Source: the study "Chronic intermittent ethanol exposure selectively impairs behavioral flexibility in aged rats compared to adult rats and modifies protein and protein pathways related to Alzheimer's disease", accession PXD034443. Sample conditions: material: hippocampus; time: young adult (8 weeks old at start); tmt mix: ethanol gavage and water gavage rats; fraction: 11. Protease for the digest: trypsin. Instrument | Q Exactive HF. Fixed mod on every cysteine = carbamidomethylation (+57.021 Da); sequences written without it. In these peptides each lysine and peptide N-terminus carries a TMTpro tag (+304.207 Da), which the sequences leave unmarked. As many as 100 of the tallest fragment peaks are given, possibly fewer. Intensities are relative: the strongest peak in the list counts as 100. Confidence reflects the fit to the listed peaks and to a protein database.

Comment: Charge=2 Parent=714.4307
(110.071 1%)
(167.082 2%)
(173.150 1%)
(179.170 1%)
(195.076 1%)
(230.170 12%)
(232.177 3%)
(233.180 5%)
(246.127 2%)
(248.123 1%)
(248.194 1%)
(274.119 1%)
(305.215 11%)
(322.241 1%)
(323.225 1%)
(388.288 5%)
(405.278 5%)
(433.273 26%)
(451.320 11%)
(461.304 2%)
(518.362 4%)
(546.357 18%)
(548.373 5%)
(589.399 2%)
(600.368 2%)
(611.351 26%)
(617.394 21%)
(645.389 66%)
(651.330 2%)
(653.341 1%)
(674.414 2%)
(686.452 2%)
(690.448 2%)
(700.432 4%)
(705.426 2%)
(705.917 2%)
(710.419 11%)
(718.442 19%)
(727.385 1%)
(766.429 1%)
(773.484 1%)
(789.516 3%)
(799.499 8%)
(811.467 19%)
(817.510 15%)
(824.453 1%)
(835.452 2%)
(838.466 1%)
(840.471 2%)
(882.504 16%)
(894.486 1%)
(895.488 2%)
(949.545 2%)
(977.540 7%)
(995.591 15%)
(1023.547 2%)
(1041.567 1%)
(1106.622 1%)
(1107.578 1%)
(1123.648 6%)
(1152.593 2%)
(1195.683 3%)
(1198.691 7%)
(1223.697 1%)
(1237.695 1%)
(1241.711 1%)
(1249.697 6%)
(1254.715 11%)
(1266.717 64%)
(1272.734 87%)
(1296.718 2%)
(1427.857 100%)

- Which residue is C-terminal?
  Lysine (K)

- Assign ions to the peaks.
  1427.857 = p | 433.273 = b1 | 611.351 = y2 | 617.394 = b3 | 811.467 = y4 | 718.442 = b4 | 546.357 = b2 | 882.504 = y5 | 817.510 = b5 | 995.591 = y6 | 451.320 = y1 | 710.419 = y3 | 305.215 = intact tag | 799.499 = b5-H2O | 977.540 = b6 | 405.278 = a1 | 700.432 = b4-H2O | 518.362 = a2 | 789.516 = a5 | 705.426 = p-H2O^2 | 589.399 = a3 | 600.368 = b3-NH3 | 705.917 = p-NH3^2 | 690.448 = a4 | 949.545 = a6

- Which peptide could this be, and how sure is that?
    QLATVCK: 0.99